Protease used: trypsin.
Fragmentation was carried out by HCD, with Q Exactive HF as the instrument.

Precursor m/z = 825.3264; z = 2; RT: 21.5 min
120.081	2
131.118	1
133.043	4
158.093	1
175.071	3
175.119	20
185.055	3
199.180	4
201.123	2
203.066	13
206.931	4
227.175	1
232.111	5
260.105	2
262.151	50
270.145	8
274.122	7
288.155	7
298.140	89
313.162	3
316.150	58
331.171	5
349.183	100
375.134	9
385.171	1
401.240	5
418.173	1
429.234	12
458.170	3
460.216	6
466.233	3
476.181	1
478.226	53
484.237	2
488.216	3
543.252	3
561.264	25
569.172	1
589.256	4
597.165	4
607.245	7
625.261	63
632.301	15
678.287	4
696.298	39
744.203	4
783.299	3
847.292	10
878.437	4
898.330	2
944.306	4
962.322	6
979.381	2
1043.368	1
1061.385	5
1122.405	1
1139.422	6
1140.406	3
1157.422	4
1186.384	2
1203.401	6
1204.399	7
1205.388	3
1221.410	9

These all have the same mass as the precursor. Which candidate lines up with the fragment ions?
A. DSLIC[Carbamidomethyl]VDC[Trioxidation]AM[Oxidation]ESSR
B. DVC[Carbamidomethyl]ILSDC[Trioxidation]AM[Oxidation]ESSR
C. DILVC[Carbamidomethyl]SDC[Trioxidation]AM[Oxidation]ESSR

Candidate A: DSLIC[Carbamidomethyl]VDC[Trioxidation]AM[Oxidation]ESSR.

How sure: 90%
Annotated peaks: 133.043 imm C(cam), 158.093 y1-NH3+, 175.071 a2+, 175.119 y1+, 185.055 b2-H2O+, 199.180 LI-CO internal, 201.123 SL internal, 203.066 b2+, 227.175 LI internal, 232.111 C[Carbamidomethyl]V-CO internal, 260.105 C[Carbamidomethyl]V internal, 262.151 y2+, 274.122 IC[Carbamidomethyl] internal, 288.155 a3+, 298.140 b3-H2O+, 316.150 b3+, 331.171 y3-H2O+, 349.183 y3+, 375.134 C[Carbamidomethyl]VD internal, 401.240 a4+, 429.234 b4+, 460.216 y4-H2O+, 478.226 y4+, 488.216 IC[Carbamidomethyl]VD internal, 561.264 y5-CH4SO+, 607.245 y5-H2O+, 625.261 y5+, 632.301 y6-CH4SO+, 678.287 y6-H2O+, 696.298 y6+, 783.299 y7-CH4SO+, 847.292 y7+, 944.306 y8-H2O+, 962.322 y8+, 1043.368 y9-H2O+, 1061.385 y9+, 1157.422 y10-CH4SO+, 1203.401 y10-H2O+, 1204.399 y10-NH3+, 1221.410 y10+